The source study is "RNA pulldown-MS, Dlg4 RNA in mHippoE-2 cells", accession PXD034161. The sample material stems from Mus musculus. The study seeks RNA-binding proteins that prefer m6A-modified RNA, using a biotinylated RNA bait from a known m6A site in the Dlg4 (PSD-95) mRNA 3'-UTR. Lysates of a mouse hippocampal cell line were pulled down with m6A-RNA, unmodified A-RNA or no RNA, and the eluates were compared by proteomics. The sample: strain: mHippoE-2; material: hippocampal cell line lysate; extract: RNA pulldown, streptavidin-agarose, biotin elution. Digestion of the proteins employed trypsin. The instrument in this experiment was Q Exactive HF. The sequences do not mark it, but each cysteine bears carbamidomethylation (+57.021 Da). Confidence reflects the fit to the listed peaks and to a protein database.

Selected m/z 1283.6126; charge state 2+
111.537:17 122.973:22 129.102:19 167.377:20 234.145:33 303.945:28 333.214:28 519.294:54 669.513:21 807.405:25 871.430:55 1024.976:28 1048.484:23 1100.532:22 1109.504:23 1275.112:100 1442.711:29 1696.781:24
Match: IKETHFDTQNNISTMSAEWVSK
Reliability: 0.60
Alternative assignments: none
Peak identities: precursor-NH3²⁺ (1275.11); b7 (871.43); y4 (519.29); y2 (234.15); y3 (333.21); b9 (1100.53); y1-H2O (129.10)